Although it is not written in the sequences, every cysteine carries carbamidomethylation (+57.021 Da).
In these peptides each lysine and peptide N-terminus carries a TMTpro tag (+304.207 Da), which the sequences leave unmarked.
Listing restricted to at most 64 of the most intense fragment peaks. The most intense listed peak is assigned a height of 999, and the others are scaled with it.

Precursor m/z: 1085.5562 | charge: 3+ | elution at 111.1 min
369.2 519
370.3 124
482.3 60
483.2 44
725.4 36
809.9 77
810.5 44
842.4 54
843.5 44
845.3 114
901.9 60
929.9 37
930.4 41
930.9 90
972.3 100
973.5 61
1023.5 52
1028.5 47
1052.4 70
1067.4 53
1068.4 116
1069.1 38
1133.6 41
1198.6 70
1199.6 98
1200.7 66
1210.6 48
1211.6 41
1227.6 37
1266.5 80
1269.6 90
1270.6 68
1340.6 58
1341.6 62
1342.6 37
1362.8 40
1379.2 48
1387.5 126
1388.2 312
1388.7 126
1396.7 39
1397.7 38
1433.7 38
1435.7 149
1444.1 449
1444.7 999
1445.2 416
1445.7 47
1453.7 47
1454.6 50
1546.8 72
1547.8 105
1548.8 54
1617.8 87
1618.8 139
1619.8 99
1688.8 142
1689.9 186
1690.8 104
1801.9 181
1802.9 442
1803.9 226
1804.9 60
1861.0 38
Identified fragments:
369.2 y3
482.3 y4
725.4 y7
1210.6 y12
1396.7 y13
1453.7 y14
1362.8 b11
1433.7 b12
1546.8 b13
1617.8 b14
1688.8 b15
845.3 b15^2
1801.9 b16
1387.5 b26^2
1444.1 b27^2
1435.7 y14-H2O
810.5 y16-H2O^2
370.3 y3 13C
1211.6 y12 13C
1397.7 y13 13C
1454.6 y14 13C
Proposed peptide: VEAAAGDDVTEALAALGWGADELDGALPPR
Conf.: fairly high, 90%
Chemical formula: C136[13C]7H225N35[15N]2O49 | Calculated monoisotopic mass: 3253.6427 Da | Backbone bonds with an ion: 11 of 29 | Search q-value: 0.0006 | Protein: Phenazine biosynthesis protein PhzF like (KY5_2291, A0A291Q6G4) | Species: Streptomyces formicae | Measured neutral mass: 3253.647 Da

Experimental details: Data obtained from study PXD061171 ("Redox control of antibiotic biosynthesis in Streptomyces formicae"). The analysed material came from Streptomyces formicae. Proteolysis: trypsin. Measured on Orbitrap Eclipse (CID). MS2 resolution: low (0.5 m/z tolerance).